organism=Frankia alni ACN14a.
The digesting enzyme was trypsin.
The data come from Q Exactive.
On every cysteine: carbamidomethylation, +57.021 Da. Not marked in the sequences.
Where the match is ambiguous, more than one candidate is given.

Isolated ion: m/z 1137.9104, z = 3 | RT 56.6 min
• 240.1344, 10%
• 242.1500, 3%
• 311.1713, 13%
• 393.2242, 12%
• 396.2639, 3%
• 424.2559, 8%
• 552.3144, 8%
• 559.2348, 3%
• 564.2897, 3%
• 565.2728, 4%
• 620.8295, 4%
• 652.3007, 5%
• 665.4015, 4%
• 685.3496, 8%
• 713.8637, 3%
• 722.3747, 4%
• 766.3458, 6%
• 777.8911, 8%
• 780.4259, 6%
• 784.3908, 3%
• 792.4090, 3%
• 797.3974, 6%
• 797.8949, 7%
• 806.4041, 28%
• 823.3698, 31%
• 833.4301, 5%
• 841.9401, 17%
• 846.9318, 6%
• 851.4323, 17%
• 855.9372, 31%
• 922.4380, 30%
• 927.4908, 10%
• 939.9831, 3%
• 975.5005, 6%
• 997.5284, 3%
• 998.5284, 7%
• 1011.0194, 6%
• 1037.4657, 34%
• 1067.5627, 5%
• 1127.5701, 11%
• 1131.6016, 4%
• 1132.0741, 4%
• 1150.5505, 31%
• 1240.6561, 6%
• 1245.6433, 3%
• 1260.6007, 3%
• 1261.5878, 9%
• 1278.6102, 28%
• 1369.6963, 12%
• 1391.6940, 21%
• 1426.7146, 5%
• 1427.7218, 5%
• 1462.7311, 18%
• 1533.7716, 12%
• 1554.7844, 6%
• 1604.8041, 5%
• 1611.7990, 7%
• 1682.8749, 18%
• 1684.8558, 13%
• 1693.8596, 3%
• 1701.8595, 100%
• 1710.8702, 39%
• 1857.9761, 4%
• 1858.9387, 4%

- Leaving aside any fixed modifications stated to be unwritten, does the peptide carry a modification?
  No, none to report.

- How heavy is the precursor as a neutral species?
  3410.709 Da, from (m/z − 1.00728) × 3.

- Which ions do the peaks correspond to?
  - 240.1344: internal-PAA
- 242.1500: internal-LQ
- 311.1713: internal-PAAA
- 393.2242: y3
- 424.2559: internal-PAAAL
- 552.3144: internal-PAAALQ
- 559.2348: b5
- 564.2897: b10^2+
- 565.2728: y5
- 620.8295: b11^2+
- 652.3007: y6
- 685.3496: b12^2+
- 713.8637: b13^2+
- 766.3458: y7
- 777.8911: b14^2+
- 797.3974: b15-18^2+
- 797.8949: b15-17^2+
- 806.4041: b15^2+
- 823.3698: y8
- 846.9318: b16-18^2+
- 851.4323: y17^2+
- 855.9372: b16^2+
- 922.4380: y9
- 927.4908: b8
- 939.9831: b18^2+
- 975.5005: b19^2+
- 998.5284: b9
- 1011.0194: b20^2+
- 1037.4657: y10
- 1067.5627: b21^2+
- 1127.5701: b10
- 1131.6016: b22^2+
- 1150.5505: y11
- 1240.6561: b11
- 1245.6433: b24^2+
- 1260.6007: y12-18
- 1261.5878: y12-17
- 1278.6102: y12
- 1369.6963: b12
- 1391.6940: y13
- 1426.7146: b13
- 1427.7218: b13 isotope
- 1462.7311: y14
- 1533.7716: y15
- 1554.7844: b14
- 1604.8041: y16
- 1611.7990: b15
- 1682.8749: a16
- 1701.8595: y17
- 1710.8702: b16

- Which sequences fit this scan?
  KDEADRLVAELEGQGVPAAALQLDVGNSGDFAR 99%

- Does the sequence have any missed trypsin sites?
  2, after K1 and R6.

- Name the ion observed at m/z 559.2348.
  The signal at m/z 559.2348 corresponds to b5, namely the first 5 residues (KDEAD), charge 1+.